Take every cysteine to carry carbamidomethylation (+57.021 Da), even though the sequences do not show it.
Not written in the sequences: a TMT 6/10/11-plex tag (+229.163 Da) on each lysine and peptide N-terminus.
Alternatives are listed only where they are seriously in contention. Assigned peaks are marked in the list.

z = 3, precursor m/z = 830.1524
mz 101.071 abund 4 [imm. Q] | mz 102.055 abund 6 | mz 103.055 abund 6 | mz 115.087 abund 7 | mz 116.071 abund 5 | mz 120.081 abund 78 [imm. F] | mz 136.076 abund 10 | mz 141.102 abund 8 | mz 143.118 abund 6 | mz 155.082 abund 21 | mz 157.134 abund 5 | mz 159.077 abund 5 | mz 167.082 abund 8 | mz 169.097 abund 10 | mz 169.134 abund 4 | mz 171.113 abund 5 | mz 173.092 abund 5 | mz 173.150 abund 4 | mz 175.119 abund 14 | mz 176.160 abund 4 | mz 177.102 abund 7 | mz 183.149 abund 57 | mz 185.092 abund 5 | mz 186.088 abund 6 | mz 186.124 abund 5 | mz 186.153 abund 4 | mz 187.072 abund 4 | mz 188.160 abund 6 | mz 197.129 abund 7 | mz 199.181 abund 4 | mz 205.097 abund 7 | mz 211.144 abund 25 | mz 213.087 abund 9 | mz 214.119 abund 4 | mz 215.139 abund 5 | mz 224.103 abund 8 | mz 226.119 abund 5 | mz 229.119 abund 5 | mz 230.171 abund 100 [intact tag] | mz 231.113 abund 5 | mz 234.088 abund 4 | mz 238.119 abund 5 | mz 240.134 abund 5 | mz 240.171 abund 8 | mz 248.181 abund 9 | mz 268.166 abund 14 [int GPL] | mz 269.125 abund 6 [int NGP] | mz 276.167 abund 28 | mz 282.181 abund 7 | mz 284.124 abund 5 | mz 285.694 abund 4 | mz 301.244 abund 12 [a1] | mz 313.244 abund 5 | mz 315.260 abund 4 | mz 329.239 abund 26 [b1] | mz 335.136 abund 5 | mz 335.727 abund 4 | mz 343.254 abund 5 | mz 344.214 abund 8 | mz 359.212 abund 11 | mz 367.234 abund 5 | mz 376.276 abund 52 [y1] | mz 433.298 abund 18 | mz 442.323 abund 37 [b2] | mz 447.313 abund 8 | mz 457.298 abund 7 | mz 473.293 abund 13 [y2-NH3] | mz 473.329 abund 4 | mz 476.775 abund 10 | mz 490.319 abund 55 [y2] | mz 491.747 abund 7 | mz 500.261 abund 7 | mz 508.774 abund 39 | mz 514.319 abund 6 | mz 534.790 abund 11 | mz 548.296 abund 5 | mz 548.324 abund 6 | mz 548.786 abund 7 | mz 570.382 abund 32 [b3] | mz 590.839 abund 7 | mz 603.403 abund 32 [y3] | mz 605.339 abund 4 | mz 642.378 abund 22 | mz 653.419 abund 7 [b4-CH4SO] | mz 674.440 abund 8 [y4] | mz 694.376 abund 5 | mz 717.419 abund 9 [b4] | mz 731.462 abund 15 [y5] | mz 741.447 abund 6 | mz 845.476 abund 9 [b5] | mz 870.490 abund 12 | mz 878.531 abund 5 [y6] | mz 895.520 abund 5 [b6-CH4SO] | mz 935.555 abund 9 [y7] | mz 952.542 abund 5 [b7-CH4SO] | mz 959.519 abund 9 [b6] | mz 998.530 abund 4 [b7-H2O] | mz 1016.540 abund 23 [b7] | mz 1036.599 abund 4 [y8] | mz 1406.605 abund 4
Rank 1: VIQM[Oxidation]QNGPLLLTGFGALNK (99%)
Modified residues: oxidation on M4 | Calculated mass: 2487.4289 Da | Neutral mass: 2487.435 Da | Order not fixed by the main ion series: P8-L11

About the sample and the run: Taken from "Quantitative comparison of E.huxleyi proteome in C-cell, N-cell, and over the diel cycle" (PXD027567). Sample from Emiliania huxleyi. The proteins had been digested by trypsin. How were the spectra acquired? On Q Exactive HF, using HCD.